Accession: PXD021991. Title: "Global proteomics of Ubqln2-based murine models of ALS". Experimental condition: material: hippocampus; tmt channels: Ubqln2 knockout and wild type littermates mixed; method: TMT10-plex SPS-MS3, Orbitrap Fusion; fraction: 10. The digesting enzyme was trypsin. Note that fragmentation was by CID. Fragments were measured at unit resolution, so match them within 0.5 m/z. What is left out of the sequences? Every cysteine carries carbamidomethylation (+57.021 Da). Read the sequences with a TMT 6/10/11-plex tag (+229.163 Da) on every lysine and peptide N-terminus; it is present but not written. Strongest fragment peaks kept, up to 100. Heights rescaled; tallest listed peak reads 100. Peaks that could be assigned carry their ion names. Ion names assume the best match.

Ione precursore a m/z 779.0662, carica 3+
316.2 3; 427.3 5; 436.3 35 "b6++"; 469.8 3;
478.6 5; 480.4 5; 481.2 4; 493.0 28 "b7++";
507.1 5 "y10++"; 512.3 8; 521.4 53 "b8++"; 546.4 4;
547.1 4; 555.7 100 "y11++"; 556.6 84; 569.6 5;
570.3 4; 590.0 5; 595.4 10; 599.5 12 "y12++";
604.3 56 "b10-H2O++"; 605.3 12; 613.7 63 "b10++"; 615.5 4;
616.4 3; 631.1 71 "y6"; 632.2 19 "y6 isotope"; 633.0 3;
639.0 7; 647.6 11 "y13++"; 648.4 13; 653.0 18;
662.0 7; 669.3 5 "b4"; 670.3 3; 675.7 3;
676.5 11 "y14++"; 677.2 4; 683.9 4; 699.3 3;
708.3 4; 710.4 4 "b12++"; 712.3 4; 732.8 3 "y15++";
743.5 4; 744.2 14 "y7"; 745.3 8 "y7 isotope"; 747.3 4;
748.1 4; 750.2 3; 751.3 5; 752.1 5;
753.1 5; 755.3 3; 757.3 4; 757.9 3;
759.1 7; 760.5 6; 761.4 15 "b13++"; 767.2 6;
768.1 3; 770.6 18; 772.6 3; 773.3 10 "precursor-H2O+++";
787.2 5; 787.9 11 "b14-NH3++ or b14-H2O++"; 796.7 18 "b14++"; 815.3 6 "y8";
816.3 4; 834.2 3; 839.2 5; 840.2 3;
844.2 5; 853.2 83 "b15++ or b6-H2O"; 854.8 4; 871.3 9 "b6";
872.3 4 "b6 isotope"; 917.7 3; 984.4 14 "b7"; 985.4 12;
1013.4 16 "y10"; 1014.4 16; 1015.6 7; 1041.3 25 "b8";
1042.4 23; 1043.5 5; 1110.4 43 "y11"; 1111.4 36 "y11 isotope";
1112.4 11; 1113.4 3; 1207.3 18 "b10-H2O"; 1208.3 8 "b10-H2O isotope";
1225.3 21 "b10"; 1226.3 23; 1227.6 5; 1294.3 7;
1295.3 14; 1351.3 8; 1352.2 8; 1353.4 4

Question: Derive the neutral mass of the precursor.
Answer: 2334.177 Da, obtained as 3 × (m/z − 1.00728).

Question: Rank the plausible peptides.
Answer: QSSHSDLGPSPPTALPSSANR
How sure: 99%

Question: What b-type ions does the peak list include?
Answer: b4, b6, b7, b8, b10, b12, b13 and b14.

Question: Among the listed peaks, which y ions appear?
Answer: y6, y7, y8, y10, y11, y12, y13, y14 and y15.

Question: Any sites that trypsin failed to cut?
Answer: There are none.